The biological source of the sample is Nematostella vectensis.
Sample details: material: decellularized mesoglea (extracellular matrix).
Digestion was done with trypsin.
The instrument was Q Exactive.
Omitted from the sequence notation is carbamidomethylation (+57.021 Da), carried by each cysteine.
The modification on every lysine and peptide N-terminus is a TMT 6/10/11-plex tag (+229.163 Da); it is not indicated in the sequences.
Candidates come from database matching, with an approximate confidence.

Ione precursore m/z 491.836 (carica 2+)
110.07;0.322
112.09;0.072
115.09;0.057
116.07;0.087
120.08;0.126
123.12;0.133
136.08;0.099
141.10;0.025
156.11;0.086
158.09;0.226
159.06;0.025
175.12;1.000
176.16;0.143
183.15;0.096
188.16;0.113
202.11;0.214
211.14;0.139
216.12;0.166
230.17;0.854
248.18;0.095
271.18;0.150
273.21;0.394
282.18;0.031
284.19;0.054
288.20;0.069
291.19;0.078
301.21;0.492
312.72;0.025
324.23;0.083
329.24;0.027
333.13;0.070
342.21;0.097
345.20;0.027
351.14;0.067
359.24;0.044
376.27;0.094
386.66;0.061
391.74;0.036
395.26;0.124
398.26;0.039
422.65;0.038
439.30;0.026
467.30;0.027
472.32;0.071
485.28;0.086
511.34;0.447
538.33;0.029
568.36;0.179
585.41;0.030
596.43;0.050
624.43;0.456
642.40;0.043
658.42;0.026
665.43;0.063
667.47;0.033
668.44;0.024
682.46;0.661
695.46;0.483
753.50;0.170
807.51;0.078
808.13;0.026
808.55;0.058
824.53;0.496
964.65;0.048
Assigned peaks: {"immonium R-NH3": 112.09, "y1-NH3": 158.09, "y1": 175.12, "PL-CO internal": 183.15, "PL internal": 211.14, "cleaved tag": 230.17, "y2-NH3": 271.18, "a1": 273.21, "y2": 288.20, "b1": 301.21, "PLI internal": 324.23, "y3-NH3": 342.21, "y3": 359.24, "PLIA internal": 395.26, "b2": 398.26, "y4": 472.32, "b3": 511.34, "y5": 585.41, "a4": 596.43, "b4": 624.43, "y6-NH3": 665.43, "a5": 667.47, "y6": 682.46, "b5": 695.46, "b6": 808.55}
Possible sequences:
1. APLIALR, 99%
Elemental formula: C43[13C]4H84N11[15N]O10
Explained intensity: 64%
Cleavages seen: 6 of 6
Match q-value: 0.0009
Protein: Eukaryotic translation initiation factor 2A (NEMVEDRAFT_v1g243561, A7S8G4)
Location: 5-11
Neutral mass: 981.657 Da